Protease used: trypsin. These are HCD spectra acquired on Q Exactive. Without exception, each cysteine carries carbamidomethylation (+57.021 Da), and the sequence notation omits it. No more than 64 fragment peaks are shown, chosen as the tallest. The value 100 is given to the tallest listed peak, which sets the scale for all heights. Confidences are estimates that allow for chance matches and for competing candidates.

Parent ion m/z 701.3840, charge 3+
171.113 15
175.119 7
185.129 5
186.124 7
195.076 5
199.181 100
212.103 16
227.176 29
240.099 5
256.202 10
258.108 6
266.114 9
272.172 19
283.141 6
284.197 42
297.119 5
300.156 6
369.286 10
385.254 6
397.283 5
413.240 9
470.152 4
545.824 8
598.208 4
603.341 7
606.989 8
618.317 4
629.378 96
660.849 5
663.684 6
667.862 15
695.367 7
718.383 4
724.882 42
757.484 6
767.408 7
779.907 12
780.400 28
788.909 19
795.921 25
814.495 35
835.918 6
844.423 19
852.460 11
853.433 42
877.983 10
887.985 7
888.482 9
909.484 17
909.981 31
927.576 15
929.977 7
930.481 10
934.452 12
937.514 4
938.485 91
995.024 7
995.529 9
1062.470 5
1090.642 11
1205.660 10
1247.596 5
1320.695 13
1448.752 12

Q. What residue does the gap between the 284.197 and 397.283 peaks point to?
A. Measured gap 113.086 versus residue mass 113.084: a match to leucine or isoleucine (L/I).

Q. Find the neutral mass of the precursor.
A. 2101.130 Da, where the mass equals 3 times (m/z − 1.00728).

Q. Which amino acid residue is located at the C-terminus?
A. R = arginine.

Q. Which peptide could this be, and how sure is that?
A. IIGLEQGADDYLGKPFLPR - very strong, 99%

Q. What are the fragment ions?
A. internal IG = 171.113; y1 = 175.119; internal GK = 186.124; a2 = 199.181; b2 = 227.176; internal EQ-18 = 240.099; a3 = 256.202; internal EQ = 258.108; y2 = 272.172; b3 = 284.197; internal GLE = 300.156; a4 = 369.286; y3 = 385.254; b4 = 397.283; internal IGLE = 413.240; y9^2 = 545.824; y10^2 = 603.341; y16^3 = 606.989; y5 = 629.378; y11^2 = 660.849; y18^3 = 663.684; y13^2 = 724.882; y14-18^2 = 779.907; y14-17^2 = 780.400; y14^2 = 788.909; y7 = 814.495; y15-18^2 = 844.423; y15^2 = 853.433; y16^2 = 909.981; y8 = 927.576; y17-17^2 = 929.977; y17-17^2 isotope = 930.481; y17^2 = 938.485; y18^2 = 995.024; y18^2 isotope = 995.529; y9 = 1090.642; y10 = 1205.660; y11 = 1320.695; y13 = 1448.752